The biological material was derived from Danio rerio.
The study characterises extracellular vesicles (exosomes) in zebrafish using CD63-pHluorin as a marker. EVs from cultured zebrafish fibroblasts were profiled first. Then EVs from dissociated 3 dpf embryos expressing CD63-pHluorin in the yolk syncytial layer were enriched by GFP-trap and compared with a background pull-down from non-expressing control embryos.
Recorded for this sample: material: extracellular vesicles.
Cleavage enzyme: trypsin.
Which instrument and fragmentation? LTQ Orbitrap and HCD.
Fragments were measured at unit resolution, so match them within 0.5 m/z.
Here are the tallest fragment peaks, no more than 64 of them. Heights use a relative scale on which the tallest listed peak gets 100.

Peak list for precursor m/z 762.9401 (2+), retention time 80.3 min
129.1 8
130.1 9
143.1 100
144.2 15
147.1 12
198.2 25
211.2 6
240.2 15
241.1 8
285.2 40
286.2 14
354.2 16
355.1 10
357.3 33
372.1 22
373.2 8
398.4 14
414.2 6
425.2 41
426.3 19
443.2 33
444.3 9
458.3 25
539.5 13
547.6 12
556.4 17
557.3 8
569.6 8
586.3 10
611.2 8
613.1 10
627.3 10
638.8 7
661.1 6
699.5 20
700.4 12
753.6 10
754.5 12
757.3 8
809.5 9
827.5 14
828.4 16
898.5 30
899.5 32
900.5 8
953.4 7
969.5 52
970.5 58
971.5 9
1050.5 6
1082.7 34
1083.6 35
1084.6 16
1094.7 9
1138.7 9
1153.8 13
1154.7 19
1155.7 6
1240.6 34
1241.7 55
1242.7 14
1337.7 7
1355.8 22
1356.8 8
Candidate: (+57.02)-LNSALAAQLQTPIK (65%) or something unlisted (35%)
Precursor neutral mass: 1523.866 Da
What each peak is: 129.1: y1-H2O | 130.1: y1-NH3 | 143.1: a1 | 147.1: y1 | 285.2: b2 | 354.2: b3-H2O | 357.3: y3 | 372.1: b3 | 414.2: y7++ | 425.2: b4-H2O | 443.2: b4 | 444.3: b4 13C | 458.3: y4 | 556.4: b5 | 557.3: b5 13C | 586.3: y5 | 627.3: b6 | 699.5: y6 | 809.5: y7-H2O or b8-NH3 | 827.5: y7 | 898.5: y8 | 969.5: y9 | 1050.5: b10-NH3 | 1082.7: y10 | 1153.8: y11 | 1240.6: y12 | 1337.7: y13-NH3